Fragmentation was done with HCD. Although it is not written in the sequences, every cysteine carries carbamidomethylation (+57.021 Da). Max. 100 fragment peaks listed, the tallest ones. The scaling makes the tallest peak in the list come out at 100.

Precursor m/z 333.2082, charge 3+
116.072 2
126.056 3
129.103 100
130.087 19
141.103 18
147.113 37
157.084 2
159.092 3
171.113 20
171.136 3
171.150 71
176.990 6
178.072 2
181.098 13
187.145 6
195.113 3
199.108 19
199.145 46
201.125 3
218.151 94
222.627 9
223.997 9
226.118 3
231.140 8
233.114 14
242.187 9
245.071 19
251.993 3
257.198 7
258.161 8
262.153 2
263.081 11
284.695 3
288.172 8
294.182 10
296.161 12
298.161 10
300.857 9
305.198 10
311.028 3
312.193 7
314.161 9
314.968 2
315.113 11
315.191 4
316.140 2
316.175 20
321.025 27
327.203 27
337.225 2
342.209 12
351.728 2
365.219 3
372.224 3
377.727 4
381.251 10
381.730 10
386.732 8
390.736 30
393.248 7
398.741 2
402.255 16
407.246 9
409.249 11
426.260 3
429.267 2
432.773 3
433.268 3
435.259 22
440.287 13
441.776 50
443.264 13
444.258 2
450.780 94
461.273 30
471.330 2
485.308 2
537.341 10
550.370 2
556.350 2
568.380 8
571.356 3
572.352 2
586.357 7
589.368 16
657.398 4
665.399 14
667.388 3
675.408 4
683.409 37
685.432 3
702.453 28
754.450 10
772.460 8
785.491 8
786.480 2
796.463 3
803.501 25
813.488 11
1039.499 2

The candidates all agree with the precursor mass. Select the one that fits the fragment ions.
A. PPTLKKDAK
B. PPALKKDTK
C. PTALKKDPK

A = PPTLKKDAK.

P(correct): 99%
Annotation:
mz,ion
129.103,y1-H2O
450.780,y8++
218.151,y2
441.776,y8-H2O++
683.409,internal PTLKKD
147.113,y1
390.736,b7++
461.273,y4
702.453,y6
327.203,prec-H2O+++
803.501,y7
171.113,internal PT-CO
130.087,y1-NH3
199.108,internal PT
402.255,y7++
589.368,y5
440.287,internal PTLK
181.098,internal PT-H2O
443.264,y4-H2O
296.161,b3
409.249,b4
294.182,internal PTL-H2O
381.251,a4
537.341,b5
381.730,b7-H2O++
222.627,y4-NH3++
300.857,y8+++
242.187,internal LK
231.140,y4++
568.380,internal PTLKK
785.491,y7-H2O
393.248,y7-H2O++
312.193,internal PTL
257.198,internal KK
201.125,y2-NH3
372.224,internal KKD
685.432,y6-NH3
571.356,y5-H2O
195.113,b2
471.330,internal TLKK
485.308,internal LKKD
351.728,y6++
786.480,y7-NH3